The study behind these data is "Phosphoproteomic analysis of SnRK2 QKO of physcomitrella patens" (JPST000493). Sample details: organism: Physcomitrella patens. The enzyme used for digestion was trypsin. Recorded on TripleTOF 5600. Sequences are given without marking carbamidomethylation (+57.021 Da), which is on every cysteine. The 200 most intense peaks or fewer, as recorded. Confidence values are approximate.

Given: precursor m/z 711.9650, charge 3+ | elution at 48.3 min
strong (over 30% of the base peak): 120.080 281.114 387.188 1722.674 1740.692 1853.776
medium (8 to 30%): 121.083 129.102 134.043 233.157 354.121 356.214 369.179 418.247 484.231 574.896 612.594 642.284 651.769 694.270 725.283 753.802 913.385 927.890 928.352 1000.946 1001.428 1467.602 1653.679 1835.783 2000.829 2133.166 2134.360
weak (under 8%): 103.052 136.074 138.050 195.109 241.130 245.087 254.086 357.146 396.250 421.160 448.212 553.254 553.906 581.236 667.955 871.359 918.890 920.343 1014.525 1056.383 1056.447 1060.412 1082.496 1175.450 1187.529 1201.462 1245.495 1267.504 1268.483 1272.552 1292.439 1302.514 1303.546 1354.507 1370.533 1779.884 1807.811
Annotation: 134.043 = y1 +D, 281.114 = y2 +F, 387.188 = b3 +KEE, 484.231 = b4 +P, 1187.529 = b10, 1302.514 = b11 +D, 651.769 = b11++, 725.283 = b12++ +M[Oxidation], 753.802 = b13++ +G, 1653.679 = b14 +F, 1740.692 = b15 +S, 1853.776 = b16 +L, 2000.829 = b17 +F, 369.179 = b3-H2O, 1722.674 = b15-H2O, 1835.783 = b16-H2O, 918.890 = b16-NH3++, 120.080 = immonium F, 121.083 = immonium F 13C
Call: KEEPKEESDDDM[Oxidation]GFSLFD [0.99]
Elemental formula: C90H132N20O38S
Bond coverage: 10 of 17
Precursor neutral mass: 2132.873 Da
Order taken from the database: K1-E3, K5-D10